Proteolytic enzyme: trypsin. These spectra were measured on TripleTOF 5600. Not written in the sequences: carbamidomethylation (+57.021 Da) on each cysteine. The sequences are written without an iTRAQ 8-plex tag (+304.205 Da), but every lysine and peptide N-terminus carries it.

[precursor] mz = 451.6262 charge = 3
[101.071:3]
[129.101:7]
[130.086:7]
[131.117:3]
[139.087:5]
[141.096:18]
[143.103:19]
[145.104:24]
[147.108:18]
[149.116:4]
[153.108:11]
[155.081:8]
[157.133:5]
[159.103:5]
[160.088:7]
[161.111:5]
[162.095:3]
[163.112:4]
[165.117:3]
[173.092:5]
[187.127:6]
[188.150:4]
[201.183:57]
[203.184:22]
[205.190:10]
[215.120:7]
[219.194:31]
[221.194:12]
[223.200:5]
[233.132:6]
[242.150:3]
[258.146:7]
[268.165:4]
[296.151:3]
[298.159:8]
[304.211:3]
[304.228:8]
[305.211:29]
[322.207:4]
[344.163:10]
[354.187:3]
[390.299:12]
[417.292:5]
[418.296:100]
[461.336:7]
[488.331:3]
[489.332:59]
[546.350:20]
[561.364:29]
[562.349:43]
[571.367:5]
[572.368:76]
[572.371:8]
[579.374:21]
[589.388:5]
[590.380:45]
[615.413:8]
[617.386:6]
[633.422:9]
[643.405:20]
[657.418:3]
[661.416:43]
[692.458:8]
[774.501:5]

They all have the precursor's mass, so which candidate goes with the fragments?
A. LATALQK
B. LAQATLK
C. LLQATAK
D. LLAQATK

LATALQK, listed as A.

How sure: 95%
Assignments:
579.374 y2
692.458 y3
418.296 b1
489.332 b2
590.380 b3
661.416 b4
774.501 b5
561.364 y2-H2O
562.349 y2-NH3
572.371 b3-H2O
643.405 b4-H2O
390.299 a1
461.336 a2
633.422 a4
101.071 Imm-Q
305.211 intact tag